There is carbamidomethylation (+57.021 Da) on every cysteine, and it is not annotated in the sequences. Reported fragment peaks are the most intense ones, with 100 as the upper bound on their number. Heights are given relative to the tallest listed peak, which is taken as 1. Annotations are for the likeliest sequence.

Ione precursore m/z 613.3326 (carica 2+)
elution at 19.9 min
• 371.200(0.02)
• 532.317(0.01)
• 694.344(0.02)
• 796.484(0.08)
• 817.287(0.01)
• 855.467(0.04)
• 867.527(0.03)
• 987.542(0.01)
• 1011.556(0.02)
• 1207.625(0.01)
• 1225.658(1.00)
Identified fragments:
| m/z | ion |
|---|---|
| 532.317 | y4 |
| 855.467 | y7 |
| 1011.556 | y8 |
| 371.200 | b3 |
| 694.344 | b6 |
| 1225.658 | prec |
Proposed peptide: VDRPPEPLFR - probable, 90%
PTMs: none
Molecular formula: C56H88N16O15
Calculated mass: 1224.6615 Da
Share of listed intensity explained: 88%
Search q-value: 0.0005
From protein: Clp R domain-containing protein (PDIGIT_LOCUS9570, A0A9W4XPY2)
Species: Periconia digitata
Observed mass: 1224.651 Da

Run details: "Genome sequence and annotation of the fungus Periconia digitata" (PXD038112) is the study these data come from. Derived from Periconia digitata. Recorded for this sample: strain: Y3 (CNCM I-4278); material: mycelium. Proteolysis: trypsin. Recorded on timsTOF Pro.